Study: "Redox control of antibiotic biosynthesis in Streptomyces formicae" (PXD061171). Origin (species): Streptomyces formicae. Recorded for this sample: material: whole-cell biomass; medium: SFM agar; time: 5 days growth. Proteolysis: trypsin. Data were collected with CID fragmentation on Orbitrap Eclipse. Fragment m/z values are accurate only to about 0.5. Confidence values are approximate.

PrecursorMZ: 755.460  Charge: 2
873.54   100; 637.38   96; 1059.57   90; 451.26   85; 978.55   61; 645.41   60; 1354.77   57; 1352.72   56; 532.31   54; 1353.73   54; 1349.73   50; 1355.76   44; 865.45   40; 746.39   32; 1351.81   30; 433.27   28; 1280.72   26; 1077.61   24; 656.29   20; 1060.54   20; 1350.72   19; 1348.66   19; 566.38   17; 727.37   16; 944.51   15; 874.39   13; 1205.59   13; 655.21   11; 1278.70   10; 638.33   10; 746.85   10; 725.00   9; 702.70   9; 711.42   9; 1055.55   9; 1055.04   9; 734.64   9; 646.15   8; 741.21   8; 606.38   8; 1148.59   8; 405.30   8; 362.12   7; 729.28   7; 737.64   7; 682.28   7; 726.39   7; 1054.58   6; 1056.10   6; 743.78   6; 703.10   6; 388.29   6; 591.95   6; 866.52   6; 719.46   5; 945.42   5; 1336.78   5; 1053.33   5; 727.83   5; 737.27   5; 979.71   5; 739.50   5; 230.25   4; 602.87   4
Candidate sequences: {"(tmtpro)-GAVLIDADK(tmtpro)": "99%"}
Modifications: a TMTpro tag on the N-terminus and a TMTpro tag on K9
Molecular formula: C55[13C]14H118N12[15N]4O20
Theoretical neutral mass: 1508.9059 Da
Bond coverage: 7 of 8
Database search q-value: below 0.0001
Taxon: Streptomyces formicae
Measured neutral mass: 1508.905 Da
Order taken from the database: I5-D6
Identified fragments: 451.26 y1+, 566.38 y2+, 637.38 y3+, 865.45 y5+, 978.55 y6+, 1077.61 y7+, 1148.59 y8+, 362.12 b1+, 433.27 b2+, 532.31 b3+, 645.41 b4+, 873.54 b6+, 944.51 b7+, 1059.57 b8+, 405.30 a2+, 746.39 precursor-H2O++, 638.33 y3+ isotope, 866.52 y5+ isotope, 874.39 b6+ isotope, 945.42 b7+ isotope, 979.71 y6+ isotope, 1060.54 b8+ isotope